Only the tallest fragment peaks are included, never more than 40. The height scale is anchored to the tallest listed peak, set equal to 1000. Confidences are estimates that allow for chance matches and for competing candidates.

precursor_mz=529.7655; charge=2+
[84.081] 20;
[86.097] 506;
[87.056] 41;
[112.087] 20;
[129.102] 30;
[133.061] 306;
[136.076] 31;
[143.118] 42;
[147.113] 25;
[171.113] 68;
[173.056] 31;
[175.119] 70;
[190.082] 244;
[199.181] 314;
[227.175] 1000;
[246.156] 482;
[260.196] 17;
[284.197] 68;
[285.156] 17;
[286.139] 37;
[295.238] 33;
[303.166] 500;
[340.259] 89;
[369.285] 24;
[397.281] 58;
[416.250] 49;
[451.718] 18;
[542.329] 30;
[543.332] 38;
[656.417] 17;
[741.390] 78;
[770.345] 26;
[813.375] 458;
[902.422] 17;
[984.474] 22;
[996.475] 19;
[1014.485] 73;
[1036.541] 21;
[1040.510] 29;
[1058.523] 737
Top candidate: unassigned
Measured neutral mass: 1057.516 Da

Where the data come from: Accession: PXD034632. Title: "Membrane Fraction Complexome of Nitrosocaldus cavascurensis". The sample was obtained from Candidatus Nitrosocaldus cavascurensis. Protease for the digest: trypsin. Instrument: Q Exactive HF. The peak lists were processed by MaxQuant, which moves fragments of known charge to their 1+ m/z.